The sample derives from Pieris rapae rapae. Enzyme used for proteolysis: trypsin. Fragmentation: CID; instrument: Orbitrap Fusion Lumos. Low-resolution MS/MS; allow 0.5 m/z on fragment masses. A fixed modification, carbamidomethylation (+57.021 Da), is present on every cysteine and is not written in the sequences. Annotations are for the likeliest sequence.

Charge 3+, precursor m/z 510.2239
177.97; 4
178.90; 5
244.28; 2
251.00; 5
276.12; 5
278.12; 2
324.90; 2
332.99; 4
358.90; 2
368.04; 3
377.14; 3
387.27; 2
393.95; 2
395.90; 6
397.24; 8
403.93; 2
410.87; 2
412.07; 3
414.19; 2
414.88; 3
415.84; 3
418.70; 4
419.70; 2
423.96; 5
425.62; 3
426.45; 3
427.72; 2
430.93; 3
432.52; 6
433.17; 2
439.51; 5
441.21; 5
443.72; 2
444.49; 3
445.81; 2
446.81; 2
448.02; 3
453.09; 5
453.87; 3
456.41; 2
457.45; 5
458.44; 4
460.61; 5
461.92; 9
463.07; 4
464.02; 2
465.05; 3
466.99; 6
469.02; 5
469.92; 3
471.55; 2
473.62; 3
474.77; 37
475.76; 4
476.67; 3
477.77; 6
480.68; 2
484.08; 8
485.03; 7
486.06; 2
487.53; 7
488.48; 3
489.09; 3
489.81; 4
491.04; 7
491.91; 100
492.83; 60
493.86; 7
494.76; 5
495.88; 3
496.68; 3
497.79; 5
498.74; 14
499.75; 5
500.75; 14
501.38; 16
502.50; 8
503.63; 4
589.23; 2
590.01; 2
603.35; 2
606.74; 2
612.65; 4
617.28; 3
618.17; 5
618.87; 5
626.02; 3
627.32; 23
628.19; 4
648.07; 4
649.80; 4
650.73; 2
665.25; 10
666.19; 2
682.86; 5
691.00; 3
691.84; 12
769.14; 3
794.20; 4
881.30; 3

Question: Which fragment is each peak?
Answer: 278.12 y2 +MK, 377.14 y3 +V, 665.25 y5 +CQ, 881.30 y7 +SE, 498.74 y8²⁺ +D, 627.32 y10²⁺ +PC, 276.12 b2 +FK, 666.19 y5 iso1

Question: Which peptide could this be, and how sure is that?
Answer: FKPCDSECQVMK - 99%